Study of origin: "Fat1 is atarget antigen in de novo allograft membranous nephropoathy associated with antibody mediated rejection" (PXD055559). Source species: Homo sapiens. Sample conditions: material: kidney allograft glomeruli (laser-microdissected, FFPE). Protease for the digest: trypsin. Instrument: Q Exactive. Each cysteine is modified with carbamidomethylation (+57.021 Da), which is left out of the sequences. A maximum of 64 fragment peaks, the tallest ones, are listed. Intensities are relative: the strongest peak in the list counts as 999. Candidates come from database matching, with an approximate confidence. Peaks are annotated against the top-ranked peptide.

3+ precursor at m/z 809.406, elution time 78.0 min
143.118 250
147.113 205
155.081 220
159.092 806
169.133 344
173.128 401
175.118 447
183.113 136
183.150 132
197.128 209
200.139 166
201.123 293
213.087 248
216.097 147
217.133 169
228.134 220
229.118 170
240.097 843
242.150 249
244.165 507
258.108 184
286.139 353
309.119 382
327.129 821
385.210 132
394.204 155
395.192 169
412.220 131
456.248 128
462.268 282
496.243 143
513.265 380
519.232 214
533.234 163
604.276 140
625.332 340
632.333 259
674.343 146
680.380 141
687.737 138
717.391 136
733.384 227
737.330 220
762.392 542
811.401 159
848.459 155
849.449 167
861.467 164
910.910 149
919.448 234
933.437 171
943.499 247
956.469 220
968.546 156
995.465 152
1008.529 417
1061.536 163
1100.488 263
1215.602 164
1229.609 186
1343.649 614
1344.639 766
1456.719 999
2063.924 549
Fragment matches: 147.113 [y1], 244.165 [y2], 462.268 [y4], 625.332 [y5], 762.392 [y6], 861.467 [y7], 1008.529 [y8], 1343.649 [y11], 1456.719 [y12], 258.108 [b2], 240.097 [b2-H2O], 327.129 [b3-H2O], 286.139 [int(IGD)], 385.210 [int(VLN[Deamidated]G)], 519.232 [int(HYFA)]
Leading candidate: EQSIGDIQVLN[Deamidated]GYFVHYFAPK
Est. probability: 0.70
Lower-ranked matches: none in contention